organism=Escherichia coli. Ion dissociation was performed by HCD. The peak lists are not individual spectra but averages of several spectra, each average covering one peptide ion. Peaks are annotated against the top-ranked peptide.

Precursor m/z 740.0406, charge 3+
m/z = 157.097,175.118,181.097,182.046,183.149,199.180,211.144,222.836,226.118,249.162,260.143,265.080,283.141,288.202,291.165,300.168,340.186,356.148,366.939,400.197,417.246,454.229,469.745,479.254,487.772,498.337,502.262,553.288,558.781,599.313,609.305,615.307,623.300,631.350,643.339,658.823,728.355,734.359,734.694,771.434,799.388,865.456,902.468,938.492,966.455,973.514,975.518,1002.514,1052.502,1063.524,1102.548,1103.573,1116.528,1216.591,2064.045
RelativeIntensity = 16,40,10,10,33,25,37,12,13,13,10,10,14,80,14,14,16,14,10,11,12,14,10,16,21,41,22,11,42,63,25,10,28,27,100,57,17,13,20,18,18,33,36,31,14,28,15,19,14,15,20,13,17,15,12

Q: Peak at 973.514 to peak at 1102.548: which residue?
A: Peak-to-peak difference 129.034; matches glutamate (E), residue mass 129.043.

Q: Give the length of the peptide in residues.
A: Residue count: 18.

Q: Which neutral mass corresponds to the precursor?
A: 2217.100 Da. Working: subtract the proton mass 1.00728 from the m/z, then multiply by 3.

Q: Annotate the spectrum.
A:
y1: 175.12
int MK: 260.14
y2: 288.20
int PEE: 356.15
y3: 417.25
b9²⁺: 558.78
b10²⁺: 623.30
b5: 631.35
y5: 643.34
b11²⁺: 658.82
parent-NH3³⁺: 734.36
parent-NH3³⁺ isotope: 734.69
y6: 771.43
b7: 865.46
y7: 902.47
y8: 973.51
b8: 1002.51
y9: 1102.55
y10: 1216.59

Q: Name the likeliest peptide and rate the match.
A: VLRFDFSHNEAMKPEEIR (0.99)

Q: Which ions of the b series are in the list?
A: b5, b7, b8, b9, b10 and b11.

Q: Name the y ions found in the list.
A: y1, y2, y3, y5, y6, y7, y8, y9 and y10.